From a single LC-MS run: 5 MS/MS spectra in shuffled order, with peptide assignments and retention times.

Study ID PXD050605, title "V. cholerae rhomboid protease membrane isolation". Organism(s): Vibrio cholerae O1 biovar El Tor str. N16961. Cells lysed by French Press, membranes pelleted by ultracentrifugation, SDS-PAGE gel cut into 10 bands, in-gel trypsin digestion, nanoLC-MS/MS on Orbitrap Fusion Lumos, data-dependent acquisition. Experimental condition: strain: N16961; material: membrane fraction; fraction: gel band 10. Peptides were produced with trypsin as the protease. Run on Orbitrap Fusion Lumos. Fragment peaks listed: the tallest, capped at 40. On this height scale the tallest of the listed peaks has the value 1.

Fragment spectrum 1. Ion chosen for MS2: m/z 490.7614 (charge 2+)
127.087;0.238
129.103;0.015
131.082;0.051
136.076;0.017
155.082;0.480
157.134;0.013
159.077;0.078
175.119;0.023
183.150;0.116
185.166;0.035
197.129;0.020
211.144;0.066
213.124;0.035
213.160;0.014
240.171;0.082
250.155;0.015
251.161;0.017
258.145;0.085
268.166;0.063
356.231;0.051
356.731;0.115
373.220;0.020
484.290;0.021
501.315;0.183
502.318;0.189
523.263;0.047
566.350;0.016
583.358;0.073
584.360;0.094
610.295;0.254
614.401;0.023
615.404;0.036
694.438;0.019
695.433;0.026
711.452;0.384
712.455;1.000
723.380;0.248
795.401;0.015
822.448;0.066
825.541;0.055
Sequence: SAVLSANYR
Confidence: 99%
Peak annotations: {"131.08": "a2", "136.08": "imm(Y)", "159.08": "b2", "175.12": "y1", "258.15": "b3", "523.26": "y4", "610.30": "y5", "723.38": "y6", "822.45": "y7"}
Likely interfering peptide: GPIPLPTRK (2+, m/z 489.81): b2 155.08, b3 268.17, y4 501.32, y5 614.40, y6 711.45
RT: 14.9 min

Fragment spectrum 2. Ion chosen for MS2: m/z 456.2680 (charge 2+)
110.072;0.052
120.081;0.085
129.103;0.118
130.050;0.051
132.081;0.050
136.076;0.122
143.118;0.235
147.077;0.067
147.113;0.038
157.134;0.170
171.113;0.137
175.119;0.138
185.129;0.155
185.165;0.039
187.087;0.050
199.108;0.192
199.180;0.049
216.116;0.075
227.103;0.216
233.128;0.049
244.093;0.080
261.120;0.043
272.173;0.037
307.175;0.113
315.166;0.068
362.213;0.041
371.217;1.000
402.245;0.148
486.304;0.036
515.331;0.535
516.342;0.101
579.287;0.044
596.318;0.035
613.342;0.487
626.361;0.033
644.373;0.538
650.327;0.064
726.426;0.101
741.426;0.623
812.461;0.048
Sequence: VAPEINLR
Confidence: 99%
Peak annotations: {"143.12": "a2", "171.11": "b2", "175.12": "y1", "199.11": "int(PE-28)", "227.10": "int(PE)", "362.21": "y6-18^2", "371.22": "y6^2", "402.25": "y3", "515.33": "y4", "626.36": "y5-18", "644.37": "y5", "741.43": "y6", "812.46": "y7"}
RT: 16.9 min

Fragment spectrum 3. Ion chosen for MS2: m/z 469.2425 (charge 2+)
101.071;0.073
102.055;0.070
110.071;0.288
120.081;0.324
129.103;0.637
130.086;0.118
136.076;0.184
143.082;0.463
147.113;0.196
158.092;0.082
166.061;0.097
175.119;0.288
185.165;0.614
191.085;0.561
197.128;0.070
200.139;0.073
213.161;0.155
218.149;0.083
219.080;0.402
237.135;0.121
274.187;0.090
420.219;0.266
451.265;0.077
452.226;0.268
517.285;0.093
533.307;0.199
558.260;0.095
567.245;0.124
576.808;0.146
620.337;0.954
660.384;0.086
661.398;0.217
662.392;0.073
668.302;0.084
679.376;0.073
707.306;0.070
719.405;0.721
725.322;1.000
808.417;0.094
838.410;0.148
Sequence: SMVSISGTR
Confidence: 99%
Peak annotations: {"158.09": "y1-17", "175.12": "y1", "191.09": "a2", "219.08": "b2", "420.22": "y4", "533.31": "y5", "620.34": "y6", "719.41": "y7"}
RT: 15.1 min

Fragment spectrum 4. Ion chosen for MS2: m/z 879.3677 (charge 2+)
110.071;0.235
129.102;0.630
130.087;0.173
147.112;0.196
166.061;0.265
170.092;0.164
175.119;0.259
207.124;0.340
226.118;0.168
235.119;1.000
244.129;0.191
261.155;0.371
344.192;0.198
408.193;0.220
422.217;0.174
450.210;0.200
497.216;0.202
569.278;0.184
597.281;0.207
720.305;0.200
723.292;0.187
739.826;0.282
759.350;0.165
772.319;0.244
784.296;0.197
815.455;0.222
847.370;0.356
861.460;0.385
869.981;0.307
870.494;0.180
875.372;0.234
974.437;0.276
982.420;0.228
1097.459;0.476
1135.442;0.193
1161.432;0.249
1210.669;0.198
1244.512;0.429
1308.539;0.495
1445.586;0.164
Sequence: GGTPHFDYVC[+57.0215]SEM[+15.9949]NK
Confidence: 99%
Peak annotations: {"110.07": "imm(H)", "129.10": "y1-18", "130.09": "y1-17", "147.11": "y1", "244.13": "y2-17", "261.16": "y2", "344.19": "y3-64", "408.19": "y3", "422.22": "a5", "450.21": "b5", "497.22": "int(PHFD)", "597.28": "b6", "723.29": "y11^2", "759.35": "int(PHFDYV)", "784.30": "y6", "847.37": "a8", "875.37": "b8", "974.44": "b9", "1097.46": "y9-64", "1161.43": "y9", "1308.54": "y10", "1445.59": "y11"}
RT: 16.4 min

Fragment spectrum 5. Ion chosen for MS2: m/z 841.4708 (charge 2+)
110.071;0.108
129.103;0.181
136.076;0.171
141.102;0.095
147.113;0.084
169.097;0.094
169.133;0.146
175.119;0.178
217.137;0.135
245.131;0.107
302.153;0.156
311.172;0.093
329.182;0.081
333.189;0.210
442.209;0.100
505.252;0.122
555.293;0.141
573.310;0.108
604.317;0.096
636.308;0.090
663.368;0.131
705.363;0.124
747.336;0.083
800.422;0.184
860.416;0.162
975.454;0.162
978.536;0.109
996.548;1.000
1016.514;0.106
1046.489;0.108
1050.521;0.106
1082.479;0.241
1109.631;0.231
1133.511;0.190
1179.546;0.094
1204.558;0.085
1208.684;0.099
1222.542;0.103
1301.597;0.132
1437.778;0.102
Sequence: LMGATVIPVHSGSATLK
Confidence: 99%
Peak annotations: {"110.07": "imm(H)", "129.10": "y1-18", "147.11": "y1", "217.14": "a2", "245.13": "b2", "302.15": "b3", "329.18": "int(GATV)", "555.29": "b6-18", "573.31": "b6", "663.37": "y7", "800.42": "y8", "978.54": "y10-18", "996.55": "y10", "1109.63": "y11", "1208.68": "y12"}
RT: 19.1 min